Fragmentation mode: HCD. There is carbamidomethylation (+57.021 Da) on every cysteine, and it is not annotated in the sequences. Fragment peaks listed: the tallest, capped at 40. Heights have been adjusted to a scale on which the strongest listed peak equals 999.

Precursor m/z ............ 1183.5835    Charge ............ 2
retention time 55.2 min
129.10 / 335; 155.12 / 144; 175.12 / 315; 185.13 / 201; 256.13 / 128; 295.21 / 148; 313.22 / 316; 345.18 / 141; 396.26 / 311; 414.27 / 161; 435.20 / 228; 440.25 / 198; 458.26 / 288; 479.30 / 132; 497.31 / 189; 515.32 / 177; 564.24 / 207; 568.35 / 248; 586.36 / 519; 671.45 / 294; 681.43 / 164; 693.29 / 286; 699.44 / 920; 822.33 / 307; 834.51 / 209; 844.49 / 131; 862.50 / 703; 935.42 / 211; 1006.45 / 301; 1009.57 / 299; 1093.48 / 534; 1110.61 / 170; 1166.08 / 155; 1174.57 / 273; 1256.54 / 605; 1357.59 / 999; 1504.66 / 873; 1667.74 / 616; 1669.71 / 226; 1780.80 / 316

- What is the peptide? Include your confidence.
  - KLATTALYFTYSALEEEMER: 0.99

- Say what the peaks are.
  {"y1": 175.12, "y3": 435.20, "y4": 564.24, "y5": 693.29, "y6": 822.33, "y7": 935.42, "y8": 1006.45, "y9": 1093.48, "y10": 1256.54, "y11": 1357.59, "y12": 1504.66, "y13": 1667.74, "y14": 1780.80, "b3": 313.22, "b4": 414.27, "b5": 515.32, "b6": 586.36, "b7": 699.44, "b8": 862.50, "b9": 1009.57, "b10": 1110.61, "b3-H2O": 295.21, "b4-H2O": 396.26, "b5-H2O": 497.31, "b6-H2O": 568.35, "b7-H2O": 681.43, "b8-H2O": 844.49, "a7": 671.45, "a8": 834.51, "precursor-H2O++": 1174.57, "LA internal": 185.13, "ATTA internal": 345.18}